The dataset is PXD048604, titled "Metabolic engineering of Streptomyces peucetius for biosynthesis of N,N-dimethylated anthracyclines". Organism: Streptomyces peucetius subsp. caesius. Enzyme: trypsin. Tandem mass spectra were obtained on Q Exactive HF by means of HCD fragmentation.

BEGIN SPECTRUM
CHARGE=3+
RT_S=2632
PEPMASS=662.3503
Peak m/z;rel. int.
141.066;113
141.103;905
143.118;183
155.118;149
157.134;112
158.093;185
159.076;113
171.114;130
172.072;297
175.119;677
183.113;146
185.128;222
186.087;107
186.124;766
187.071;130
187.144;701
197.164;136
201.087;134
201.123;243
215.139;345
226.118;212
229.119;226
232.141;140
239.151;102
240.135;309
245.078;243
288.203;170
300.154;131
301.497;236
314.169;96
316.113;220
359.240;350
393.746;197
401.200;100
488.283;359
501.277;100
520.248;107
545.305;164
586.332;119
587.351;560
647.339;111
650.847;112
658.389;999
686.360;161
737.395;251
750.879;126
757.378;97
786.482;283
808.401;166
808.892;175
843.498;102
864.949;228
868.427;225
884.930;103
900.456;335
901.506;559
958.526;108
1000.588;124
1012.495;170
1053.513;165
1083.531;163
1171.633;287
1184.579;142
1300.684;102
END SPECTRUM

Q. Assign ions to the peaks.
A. 175.119 -> y1 +R | 288.203 -> y2 +L | 359.240 -> y3 +A | 488.283 -> y4 +E | 587.351 -> y5 +V | 658.389 -> y6 +A | 786.482 -> y7 +K | 393.746 -> y7++ | 901.506 -> y8 +D | 1000.588 -> y9 +V | 1171.633 -> y11 +GN | 586.332 -> y11++ | 1300.684 -> y12 +E | 650.847 -> y12++ | 686.360 -> y13++ +A | 750.879 -> y14++ +E | 808.401 -> y15++ +D | 864.949 -> y16++ +L | 900.456 -> y17++ +A | 186.124 -> b1 +(cam)-K | 158.093 -> y1-NH3 | 239.151 -> b2-H2O | 240.135 -> b2-NH3 | 143.118 -> int(AV-CO) | 157.134 -> int(AL-CO) | 159.076 -> int(EG-CO) | 171.114 -> int(AV) | 172.072 -> int(GN) | 185.128 -> int(AL) | 187.071 -> int(EG) | 201.087 -> int(EA) | 201.123 -> int(LD-CO) | 229.119 -> int(LD) | 245.078 -> int(DE) | 300.154 -> int(ALD) | 314.169 -> int(EAL) | 316.113 -> int(DEA)

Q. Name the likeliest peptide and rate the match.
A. (cam)-KALDEAEGNVDKAVEALR (very likely, 85%); K(cam)ALDEAEGNVDKAVEALR (long shot, 5%)
The doubt is over which residue is modified.